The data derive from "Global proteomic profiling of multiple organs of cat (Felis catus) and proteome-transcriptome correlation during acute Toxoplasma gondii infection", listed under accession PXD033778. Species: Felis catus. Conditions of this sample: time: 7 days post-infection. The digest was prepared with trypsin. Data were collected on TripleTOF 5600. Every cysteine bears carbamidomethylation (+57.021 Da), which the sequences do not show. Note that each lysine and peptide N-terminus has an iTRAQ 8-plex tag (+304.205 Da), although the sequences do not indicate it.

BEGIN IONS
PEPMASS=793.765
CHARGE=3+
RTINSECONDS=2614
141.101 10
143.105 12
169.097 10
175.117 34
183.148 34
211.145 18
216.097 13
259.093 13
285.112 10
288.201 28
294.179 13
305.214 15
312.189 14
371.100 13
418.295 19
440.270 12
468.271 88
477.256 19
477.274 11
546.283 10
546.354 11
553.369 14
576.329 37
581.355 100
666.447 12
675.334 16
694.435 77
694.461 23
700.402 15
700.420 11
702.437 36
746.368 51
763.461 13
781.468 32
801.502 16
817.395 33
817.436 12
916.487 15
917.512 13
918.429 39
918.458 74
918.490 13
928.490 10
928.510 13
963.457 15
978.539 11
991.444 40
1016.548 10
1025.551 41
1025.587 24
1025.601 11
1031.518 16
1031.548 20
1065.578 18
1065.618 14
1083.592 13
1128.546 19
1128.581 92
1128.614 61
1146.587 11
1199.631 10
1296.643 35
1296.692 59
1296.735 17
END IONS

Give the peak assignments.
175.12 y1+ +R, 288.20 y2+ +L, 546.28 y4+ +EE, 675.33 y5+ +E, 746.37 y6+ +A, 817.40 y7+ +A, 918.46 y8+ +T, 1031.55 y9+ +L, 1128.58 y10+ +P, 1199.63 y11+ +A, 1296.69 y12+ +P, 468.27 b1+ +Y, 581.36 b2+ +L, 694.44 b3+ +L, 781.47 b4+ +S, 1083.59 b7+ +QSS, 763.46 b4-H2O+, 978.54 b6-H2O+, 1065.58 b7-H2O+, 440.27 a1+, 553.37 a2+, 666.45 a3+, 141.10 int PA-CO, 169.10 int PA, 183.15 int PL-CO, 211.15 int PL, 216.10 int SQ, 259.09 int EE, 294.18 int PLT-H2O, 312.19 int PLT

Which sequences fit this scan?
1. YLLSQSSPAPLTAAEEELR	very strong

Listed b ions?
b1, b2, b3, b4 and b7.

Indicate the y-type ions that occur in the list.
y1, y2, y4, y5, y6, y7, y8, y9, y10, y11 and y12.

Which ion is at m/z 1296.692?
m/z 1296.692, ion y12+, the last 12 residues (PAPLTAAEEELR), charge 1+.